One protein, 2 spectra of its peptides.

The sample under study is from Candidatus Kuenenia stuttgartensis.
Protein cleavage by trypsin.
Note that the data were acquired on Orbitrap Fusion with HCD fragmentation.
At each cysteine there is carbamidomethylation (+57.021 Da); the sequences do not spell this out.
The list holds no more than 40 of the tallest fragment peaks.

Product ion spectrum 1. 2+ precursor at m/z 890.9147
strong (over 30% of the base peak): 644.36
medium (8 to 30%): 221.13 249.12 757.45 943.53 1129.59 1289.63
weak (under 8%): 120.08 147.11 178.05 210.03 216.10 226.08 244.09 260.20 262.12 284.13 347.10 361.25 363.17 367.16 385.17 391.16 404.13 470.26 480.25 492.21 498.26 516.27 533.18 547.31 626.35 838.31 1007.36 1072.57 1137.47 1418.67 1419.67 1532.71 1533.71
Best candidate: TFNECGEWLPGETLK - 99%
Peaks accounted for:
imm. F: 120.08
y(1): 147.11
NE-CO internal: 216.10
a(2): 221.13
NE-H2O internal: 226.08
NE internal: 244.09
b(2): 249.12
y(2): 260.20
FN internal: 262.12
PGE internal: 284.13
ECG internal: 347.10
y(3): 361.25
b(3): 363.17
PGET internal: 385.17
FNE internal: 391.16
NEC internal: 404.13
b(4): 492.21
PGETL internal: 498.26
CGEW internal: 533.18
y(5): 547.31
y(6)-H2O: 626.35
y(6): 644.36
y(7): 757.45
b(7): 838.31
y(8): 943.53
b(8)-NH3: 1007.36
y(9): 1072.57
y(10): 1129.59
b(9): 1137.47
y(11): 1289.63
y(12): 1418.67
y(12)+i: 1419.67
y(13): 1532.71
y(13)+i: 1533.71

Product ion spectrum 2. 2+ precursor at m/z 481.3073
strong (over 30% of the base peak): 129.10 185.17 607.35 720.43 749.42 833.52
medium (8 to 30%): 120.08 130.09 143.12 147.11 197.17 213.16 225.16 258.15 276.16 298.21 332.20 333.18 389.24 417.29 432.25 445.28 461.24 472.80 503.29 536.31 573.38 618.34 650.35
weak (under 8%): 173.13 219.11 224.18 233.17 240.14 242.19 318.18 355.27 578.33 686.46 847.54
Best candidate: KLIAFIEK - 99%
Peaks accounted for:
imm. F: 120.08
y(1)-H2O: 129.10
y(1)-NH3: 130.09
y(1): 147.11
AF internal: 219.11
b(2)-H2O: 224.18
b(2)-NH3: 225.16
b(2): 242.19
y(2)-H2O: 258.15
y(2): 276.16
LIA internal: 298.21
IAF internal: 332.20
b(3): 355.27
y(3): 389.24
LIAF internal: 445.28
AFIE internal: 461.24
p-NH3^2: 472.80
y(4): 536.31
b(5): 573.38
y(5): 607.35
b(6): 686.46
y(6): 720.43
y(7): 833.52
Probably mixed in: VIVFAVGEK [z=2] - b(2) 213.16, y(3) 333.18, y(4) 432.25, y(5) 503.29, y(6) 650.35, y(7) 749.42

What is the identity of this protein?
Isocitrate dehydrogenase [NADP] (icdA, Q1Q2X7, Kuenenia stuttgartiensis).

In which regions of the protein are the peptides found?
TFNECGEWLPGETLK (84-98), KLIAFIEK (182-189).

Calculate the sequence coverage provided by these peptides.
5% of the sequence (23 out of 423 residues).